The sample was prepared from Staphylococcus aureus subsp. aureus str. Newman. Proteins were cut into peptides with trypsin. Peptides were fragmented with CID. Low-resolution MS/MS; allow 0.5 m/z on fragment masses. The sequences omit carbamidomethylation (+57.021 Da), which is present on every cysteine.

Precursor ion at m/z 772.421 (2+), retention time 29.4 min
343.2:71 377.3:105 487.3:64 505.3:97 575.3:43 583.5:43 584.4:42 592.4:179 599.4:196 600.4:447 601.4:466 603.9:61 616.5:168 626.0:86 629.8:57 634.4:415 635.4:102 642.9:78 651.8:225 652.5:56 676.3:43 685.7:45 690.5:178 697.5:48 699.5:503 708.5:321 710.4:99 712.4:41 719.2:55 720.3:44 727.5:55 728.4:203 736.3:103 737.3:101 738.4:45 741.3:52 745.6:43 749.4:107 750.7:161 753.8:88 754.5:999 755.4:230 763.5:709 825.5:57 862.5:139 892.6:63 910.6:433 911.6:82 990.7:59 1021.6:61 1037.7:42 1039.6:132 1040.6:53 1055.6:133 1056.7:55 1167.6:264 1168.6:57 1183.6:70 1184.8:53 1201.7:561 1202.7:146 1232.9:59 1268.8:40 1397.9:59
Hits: {"AGLTPNKLDEKTEK": "99%"}
Calculated monoisotopic mass: 1542.8253 Da
Share of listed intensity explained: 57%
Ion assignments:
343.2 71 b4
377.3 105 y3
487.3 64 y4-H2O
505.3 97 y4
575.3 43 unknown
583.5 43 unknown
584.4 42 unknown
592.4 179 y10-H2O++
599.4 196 unknown
600.4 447 unknown
601.4 466 y10++
603.9 61 unknown
616.5 168 unknown
626.0 86 unknown
629.8 57 unknown
634.4 415 y5
635.4 102 y5 M+1
642.9 78 y11-H2O++
651.8 225 y11++
652.5 56 unknown
676.3 43 unknown
685.7 45 unknown
690.5 178 unknown
697.5 48 unknown
699.5 503 b13++ or y12-H2O++
708.5 321 y12++
710.4 99 unknown
712.4 41 unknown
719.2 55 unknown
720.3 44 unknown
727.5 55 unknown
728.4 203 unknown
736.3 103 unknown
737.3 101 unknown
738.4 45 unknown
741.3 52 unknown
745.6 43 unknown
749.4 107 y6
750.7 161 unknown
753.8 88 unknown
754.5 999 unknown
755.4 230 unknown
763.5 709 p-H2O++
825.5 57 unknown
862.5 139 y7
892.6 63 b9-H2O
910.6 433 b9
911.6 82 b9 M+1
990.7 59 y8
1021.6 61 b10-H2O
1037.7 42 unknown
1039.6 132 b10
1040.6 53 b10 M+1
1055.6 133 unknown
1056.7 55 unknown
1167.6 264 b11
1168.6 57 b11 M+1
1183.6 70 y10-H2O
1184.8 53 y10-H2O M+1
1201.7 561 y10
1202.7 146 y10 M+1
1232.9 59 unknown
1268.8 40 b12
1397.9 59 unknown